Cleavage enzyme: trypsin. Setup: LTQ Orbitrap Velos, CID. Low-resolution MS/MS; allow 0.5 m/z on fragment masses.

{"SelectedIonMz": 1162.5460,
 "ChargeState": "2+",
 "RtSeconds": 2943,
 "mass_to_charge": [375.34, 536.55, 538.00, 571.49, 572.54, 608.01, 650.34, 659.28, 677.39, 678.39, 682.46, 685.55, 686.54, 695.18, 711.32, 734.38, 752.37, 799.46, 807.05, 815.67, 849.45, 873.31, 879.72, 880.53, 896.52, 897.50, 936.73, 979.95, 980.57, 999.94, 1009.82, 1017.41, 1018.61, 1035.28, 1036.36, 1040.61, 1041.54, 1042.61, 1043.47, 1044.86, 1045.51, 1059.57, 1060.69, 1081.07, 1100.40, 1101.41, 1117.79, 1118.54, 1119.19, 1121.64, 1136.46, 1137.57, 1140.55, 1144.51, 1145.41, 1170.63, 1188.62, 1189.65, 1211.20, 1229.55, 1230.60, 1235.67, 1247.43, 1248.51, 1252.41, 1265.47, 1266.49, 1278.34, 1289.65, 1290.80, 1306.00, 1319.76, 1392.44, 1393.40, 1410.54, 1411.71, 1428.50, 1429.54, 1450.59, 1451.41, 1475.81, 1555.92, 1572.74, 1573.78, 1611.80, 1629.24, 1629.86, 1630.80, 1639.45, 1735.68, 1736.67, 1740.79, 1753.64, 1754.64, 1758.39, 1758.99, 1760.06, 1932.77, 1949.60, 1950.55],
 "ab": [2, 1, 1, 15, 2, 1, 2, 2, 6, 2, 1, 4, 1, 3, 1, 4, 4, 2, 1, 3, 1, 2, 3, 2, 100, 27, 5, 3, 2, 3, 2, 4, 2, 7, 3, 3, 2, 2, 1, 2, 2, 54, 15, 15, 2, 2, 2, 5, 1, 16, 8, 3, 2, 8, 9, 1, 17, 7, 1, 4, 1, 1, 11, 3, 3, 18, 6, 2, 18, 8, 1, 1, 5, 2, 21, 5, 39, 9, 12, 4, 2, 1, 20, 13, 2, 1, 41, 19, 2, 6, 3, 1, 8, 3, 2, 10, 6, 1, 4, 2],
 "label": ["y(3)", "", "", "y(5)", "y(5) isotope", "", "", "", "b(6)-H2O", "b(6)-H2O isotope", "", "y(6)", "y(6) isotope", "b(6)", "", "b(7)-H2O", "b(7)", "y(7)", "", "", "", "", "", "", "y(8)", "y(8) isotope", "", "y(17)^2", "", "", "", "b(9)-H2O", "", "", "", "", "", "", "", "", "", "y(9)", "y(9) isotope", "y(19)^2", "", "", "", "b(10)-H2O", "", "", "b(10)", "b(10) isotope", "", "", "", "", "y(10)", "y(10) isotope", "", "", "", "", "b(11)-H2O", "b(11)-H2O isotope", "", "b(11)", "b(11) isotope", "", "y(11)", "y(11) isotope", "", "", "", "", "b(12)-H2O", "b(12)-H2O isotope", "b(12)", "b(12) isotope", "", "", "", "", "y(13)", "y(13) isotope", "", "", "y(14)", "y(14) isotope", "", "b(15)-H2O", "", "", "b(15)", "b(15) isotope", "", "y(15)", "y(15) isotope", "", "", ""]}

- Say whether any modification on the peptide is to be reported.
  No reportable modification.

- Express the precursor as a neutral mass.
  Result 2323.077 Da; calc: (m/z − 1.00728) × 2.

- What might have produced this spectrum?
  YSDSLEGPWTEYPNNPVISR
Posterior probability: 0.99